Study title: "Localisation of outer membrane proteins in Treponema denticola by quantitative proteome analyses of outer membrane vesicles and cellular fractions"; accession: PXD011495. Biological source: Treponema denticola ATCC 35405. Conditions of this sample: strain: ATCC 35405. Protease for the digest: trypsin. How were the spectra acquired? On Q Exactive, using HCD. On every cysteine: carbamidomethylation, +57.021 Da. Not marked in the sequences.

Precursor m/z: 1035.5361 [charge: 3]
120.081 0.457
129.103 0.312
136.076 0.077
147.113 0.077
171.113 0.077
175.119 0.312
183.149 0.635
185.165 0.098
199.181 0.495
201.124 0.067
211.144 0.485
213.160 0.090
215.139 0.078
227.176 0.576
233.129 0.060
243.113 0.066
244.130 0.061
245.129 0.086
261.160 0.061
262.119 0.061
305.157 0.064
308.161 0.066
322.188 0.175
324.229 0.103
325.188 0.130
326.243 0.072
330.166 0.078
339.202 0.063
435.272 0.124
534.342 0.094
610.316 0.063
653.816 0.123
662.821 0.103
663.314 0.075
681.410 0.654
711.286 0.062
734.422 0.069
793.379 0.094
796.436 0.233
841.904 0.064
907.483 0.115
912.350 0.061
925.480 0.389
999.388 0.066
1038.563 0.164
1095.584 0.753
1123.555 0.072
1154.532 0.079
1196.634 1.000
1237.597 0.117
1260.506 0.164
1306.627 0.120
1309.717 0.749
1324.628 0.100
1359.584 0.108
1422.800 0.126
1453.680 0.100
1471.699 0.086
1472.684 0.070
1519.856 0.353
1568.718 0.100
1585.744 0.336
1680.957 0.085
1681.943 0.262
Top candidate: ILVGCINHESNSFNPIITGIEDFVIFR (prob. 99%)
Mods: only the fixed ones | Molecular formula: C141H218N36O41S | Calculated mass: 3103.5801 Da | Share of listed intensity explained: 82% | Source protein: MlrC family protein (TDE_1696, Q73M15) | Location: 4-30
Fragment matches:
120.081  immonium F
171.113  int GI
175.119  y1
183.149  int PI-CO
185.165  int LV-CO
199.181  a2
211.144  int PI
213.160  int LV
215.139  int IT
227.176  b2
261.160  int IF
262.119  int FN
305.157  y2-NH3
322.188  y2
324.229  int PII
325.188  int NPI
326.243  b3
435.272  y3
534.342  y4
653.816  b12-H2O++
662.821  b12++
681.410  y5
793.379  b14++
796.436  y6
841.904  b15++
907.483  b8
925.480  y7
1038.563  y8
1095.584  y9
1123.555  b10
1196.634  y10
1237.597  b11
1306.627  b12-H2O
1309.717  y11
1324.628  b12
1422.800  y12
1453.680  b13-H2O
1471.699  b13
1519.856  y13
1568.718  b14-NH3
1585.744  b14